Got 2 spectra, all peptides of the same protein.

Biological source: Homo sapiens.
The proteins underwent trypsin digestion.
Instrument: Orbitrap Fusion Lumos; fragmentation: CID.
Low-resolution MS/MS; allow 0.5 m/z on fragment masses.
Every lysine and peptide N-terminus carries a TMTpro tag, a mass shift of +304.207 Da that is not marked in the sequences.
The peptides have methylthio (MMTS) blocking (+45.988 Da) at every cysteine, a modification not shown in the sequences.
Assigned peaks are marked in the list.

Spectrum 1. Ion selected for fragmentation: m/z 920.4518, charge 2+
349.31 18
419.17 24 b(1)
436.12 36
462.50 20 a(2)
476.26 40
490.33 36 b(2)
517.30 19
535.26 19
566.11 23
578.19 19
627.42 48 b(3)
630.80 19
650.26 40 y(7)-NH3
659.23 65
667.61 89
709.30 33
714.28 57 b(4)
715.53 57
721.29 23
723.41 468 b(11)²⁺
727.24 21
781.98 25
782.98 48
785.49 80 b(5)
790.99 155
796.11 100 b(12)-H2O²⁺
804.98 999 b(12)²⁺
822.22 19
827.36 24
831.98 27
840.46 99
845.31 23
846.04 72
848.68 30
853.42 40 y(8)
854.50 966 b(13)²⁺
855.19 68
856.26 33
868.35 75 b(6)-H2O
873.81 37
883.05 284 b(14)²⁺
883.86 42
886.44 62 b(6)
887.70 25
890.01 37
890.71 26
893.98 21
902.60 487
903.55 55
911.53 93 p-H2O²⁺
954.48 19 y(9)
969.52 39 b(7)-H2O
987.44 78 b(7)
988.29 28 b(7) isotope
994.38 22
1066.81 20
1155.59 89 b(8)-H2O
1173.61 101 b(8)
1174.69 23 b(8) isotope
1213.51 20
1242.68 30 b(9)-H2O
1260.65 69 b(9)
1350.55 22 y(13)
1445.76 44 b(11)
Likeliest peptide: NAHSATTWSGQYVGG (confidence 0.99)

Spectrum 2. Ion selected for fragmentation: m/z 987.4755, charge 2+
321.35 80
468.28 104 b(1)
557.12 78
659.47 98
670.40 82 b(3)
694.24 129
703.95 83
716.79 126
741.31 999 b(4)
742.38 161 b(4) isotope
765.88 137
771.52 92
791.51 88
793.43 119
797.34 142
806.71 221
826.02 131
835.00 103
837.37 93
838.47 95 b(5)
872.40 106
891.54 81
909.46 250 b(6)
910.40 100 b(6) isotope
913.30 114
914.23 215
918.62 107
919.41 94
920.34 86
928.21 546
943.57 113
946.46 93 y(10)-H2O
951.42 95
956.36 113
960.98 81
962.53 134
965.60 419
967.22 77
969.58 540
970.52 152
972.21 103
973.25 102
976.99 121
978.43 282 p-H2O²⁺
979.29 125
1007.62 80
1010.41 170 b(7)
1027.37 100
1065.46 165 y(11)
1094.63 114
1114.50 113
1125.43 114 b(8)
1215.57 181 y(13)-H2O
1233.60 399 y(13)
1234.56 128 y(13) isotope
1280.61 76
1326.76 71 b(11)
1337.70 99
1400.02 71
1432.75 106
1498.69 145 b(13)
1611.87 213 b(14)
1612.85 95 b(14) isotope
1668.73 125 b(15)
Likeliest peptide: YDSAPATDGSGTALGWT (confidence 0.99)

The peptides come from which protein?
Streptavidin (P22629, Streptomyces avidinii).

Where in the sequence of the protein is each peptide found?
YDSAPATDGSGTALGWT (84-100), NAHSATTWSGQYVGG (109-123).

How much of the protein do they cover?
32 of 183 residues covered (17%).